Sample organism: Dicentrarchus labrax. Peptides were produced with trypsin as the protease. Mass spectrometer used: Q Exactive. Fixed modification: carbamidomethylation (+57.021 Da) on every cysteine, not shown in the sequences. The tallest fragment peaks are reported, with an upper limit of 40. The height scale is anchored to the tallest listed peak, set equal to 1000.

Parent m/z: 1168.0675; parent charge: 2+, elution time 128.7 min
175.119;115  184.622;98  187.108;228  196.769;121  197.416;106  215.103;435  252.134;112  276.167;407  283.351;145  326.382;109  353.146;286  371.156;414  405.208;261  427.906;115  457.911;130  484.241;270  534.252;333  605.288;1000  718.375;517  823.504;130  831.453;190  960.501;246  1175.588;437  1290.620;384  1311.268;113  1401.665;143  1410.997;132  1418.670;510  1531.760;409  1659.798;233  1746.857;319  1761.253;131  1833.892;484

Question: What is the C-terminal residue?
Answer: R, that is, arginine.

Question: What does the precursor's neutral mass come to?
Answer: 2334.120 Da, i.e. (m/z − 1.00728) × 2.

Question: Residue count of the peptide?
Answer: Residues: 21.

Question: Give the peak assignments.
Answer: y1 +R at 175.119 | y2 +T at 276.167 | y3 +E at 405.208 | y4 +E at 534.252 | y5 +A at 605.288 | y6 +L at 718.375 | y7 +L at 831.453 | y8 +E at 960.501 | y10 +SQ at 1175.588 | y11 +D at 1290.620 | y12 +Q at 1418.670 | y13 +L at 1531.760 | y14 +Q at 1659.798 | y15 +S at 1746.857 | y16 +S at 1833.892 | b2 +DV at 215.103 | y12-NH3 at 1401.665 | b4-H2O at 371.156 | b5-H2O at 484.241 | a2 at 187.108

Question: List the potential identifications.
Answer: DVSSLSSQLQDSQELLAEETR
Match probability: 0.99